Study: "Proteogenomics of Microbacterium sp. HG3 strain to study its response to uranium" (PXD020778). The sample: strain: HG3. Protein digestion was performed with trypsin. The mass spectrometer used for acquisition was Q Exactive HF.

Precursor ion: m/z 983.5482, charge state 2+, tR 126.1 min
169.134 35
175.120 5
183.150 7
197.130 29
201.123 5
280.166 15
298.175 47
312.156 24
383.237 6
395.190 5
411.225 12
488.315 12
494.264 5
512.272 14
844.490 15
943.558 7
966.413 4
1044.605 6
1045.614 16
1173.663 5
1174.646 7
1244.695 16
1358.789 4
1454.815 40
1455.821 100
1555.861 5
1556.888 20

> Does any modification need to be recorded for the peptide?
No modification to report.

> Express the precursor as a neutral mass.
In daltons, 1965.082, from (m/z − 1.00728) × 2.

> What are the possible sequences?
VDPVTPIAETVGALDTLVR
Match confidence: confident

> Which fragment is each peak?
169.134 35 ?
175.120 5 y1+
183.150 7 ?
197.130 29 ?
201.123 5 ?
280.166 15 int. PVT-H2O
298.175 47 int. PVT
312.156 24 b3+
383.237 6 ?
395.190 5 ?
411.225 12 b4+
488.315 12 y4+
494.264 5 b5-H2O+
512.272 14 b5+
844.490 15 y8+
943.558 7 y9+
966.413 4 ?
1044.605 6 y10+
1045.614 16 ?
1173.663 5 ?
1174.646 7 ?
1244.695 16 y12+
1358.789 4 ?
1454.815 40 y14+
1455.821 100 ?
1555.861 5 y15+
1556.888 20 ?

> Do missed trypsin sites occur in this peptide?
No missed sites.

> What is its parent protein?
L-glyceraldehyde 3-phosphate reductase (mgrA, A0AAJ5SLN0, Microbacterium maritypicum), residues 155 to 173.

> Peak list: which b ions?
b3, b4 and b5.